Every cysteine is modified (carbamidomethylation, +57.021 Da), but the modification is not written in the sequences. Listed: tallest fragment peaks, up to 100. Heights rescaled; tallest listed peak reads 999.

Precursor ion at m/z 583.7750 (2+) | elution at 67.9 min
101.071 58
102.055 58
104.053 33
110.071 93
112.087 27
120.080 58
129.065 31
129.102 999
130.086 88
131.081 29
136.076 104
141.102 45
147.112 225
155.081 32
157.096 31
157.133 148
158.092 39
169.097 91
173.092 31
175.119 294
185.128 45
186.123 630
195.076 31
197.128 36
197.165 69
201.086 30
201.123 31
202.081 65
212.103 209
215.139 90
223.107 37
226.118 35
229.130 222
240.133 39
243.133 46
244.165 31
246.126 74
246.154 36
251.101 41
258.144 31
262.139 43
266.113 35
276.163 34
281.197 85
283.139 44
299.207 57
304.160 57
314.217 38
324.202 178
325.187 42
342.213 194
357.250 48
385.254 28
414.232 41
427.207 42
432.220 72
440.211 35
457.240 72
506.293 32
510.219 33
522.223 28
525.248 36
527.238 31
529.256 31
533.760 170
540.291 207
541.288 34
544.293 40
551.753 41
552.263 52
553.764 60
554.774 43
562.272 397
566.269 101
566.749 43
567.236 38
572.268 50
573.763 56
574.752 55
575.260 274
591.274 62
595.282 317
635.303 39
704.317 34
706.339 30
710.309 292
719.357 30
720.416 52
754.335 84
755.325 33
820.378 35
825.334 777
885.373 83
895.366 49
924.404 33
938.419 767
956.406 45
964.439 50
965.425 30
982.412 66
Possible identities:
1) [Carbamyl]-GKLDDYQER - 0.99
Chemical formula: C48H75N15O19
Mass error: -0.8 ppm
Bonds covered: 8 of 8
Protein match: Caprin-1 (CAPRIN1, Q14444)
Location: 73-81
Neutral mass: 1165.535 Da
Assigned peaks: 825.334 y6 | 938.419 y7 | 595.282 y4 | 175.119 y1 | 710.309 y5 | 575.260 prec-NH3++ | 229.130 b2 | 212.103 b2-NH3 | 342.213 b3 | 324.202 b3-H2O | 533.760 y8++ | 136.076 imm. Y | 432.220 y3 | 457.240 b4 | 101.071 imm. Q | 102.055 imm. E | 304.160 y2 | 572.268 b5 | 325.187 b3-NH3 | 158.092 y1-NH3 | 314.217 a3 | 525.248 y8-NH3++ | 440.211 b4-NH3 | 112.087 imm. R-NH3

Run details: Material from Homo sapiens was analysed. Conditions of this sample: material: primary fallopian tube epithelial cells. The sample was digested using trypsin. MS2 fragmentation method: HCD.